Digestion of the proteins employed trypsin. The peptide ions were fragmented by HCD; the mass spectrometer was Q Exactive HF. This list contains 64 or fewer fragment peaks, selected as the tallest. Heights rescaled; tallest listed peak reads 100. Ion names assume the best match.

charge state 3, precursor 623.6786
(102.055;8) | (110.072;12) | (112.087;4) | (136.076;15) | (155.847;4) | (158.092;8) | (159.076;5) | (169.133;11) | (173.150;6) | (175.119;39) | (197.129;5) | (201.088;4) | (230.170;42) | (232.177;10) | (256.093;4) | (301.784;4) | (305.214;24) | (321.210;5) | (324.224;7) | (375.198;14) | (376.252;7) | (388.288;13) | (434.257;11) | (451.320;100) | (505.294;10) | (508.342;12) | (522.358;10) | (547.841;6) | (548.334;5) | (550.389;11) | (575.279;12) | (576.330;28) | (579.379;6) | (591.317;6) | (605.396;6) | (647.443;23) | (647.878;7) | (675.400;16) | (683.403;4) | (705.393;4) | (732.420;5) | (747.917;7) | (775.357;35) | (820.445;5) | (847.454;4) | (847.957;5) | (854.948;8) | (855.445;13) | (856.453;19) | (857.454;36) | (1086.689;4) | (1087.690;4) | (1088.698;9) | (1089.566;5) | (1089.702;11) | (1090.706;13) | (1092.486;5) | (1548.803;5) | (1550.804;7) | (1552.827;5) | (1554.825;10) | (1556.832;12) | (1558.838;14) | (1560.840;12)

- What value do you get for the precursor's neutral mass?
  Taking the proton mass 1.00728 off the m/z and then multiplying by 3 gives 1868.014 Da.

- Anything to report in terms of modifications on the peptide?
  Yes. Mods: a TMTpro tag on the N-terminus and a TMTpro tag on K3.

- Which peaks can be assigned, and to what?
  175.12 y1
375.20 y3
575.28 y5
775.36 y7
434.26 b1
547.84 b4++
647.88 b6++
683.40 b7++
747.92 b8++
847.96 b10++
158.09 y1-NH3
102.06 immonium E
112.09 immonium R-NH3
305.21 tag ion

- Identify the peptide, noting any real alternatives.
  [+304.2071]-EIK[+304.2071]DAEAEAER - confident

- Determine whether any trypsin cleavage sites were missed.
  1, on the C-terminal side of K3.

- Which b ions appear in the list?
  b1, b4, b6, b7, b8 and b10.

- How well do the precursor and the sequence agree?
  Calculated m/z 623.6785 implies an error of +0.2 ppm.